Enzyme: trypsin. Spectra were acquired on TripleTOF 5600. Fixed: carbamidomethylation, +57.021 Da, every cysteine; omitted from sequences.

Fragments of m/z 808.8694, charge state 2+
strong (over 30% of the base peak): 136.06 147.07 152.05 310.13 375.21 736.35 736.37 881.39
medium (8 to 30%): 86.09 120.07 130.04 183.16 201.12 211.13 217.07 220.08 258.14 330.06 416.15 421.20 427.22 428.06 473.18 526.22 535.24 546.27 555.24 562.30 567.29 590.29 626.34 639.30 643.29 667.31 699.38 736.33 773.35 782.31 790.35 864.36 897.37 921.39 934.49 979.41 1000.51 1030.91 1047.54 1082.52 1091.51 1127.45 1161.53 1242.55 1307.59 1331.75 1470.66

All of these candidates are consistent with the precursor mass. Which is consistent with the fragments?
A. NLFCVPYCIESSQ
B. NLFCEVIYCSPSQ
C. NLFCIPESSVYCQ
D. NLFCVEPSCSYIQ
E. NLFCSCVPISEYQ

Answer: E
How many b and y ions does each candidate match? 3 for A, 3 for B, 3 for C, 3 for D and 9 for E.

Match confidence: 0.99
Assignments: y2 (310.13); b3 (375.21); int(LFC) (421.20); y4 (526.22); b4 (535.24); y5 (639.30); y6 (736.35); b6 (782.31); b7-NH3 (864.36); b9 (1091.51); b10-NH3 (1161.53); y10 (1242.55); b11 (1307.59); b12 (1470.66)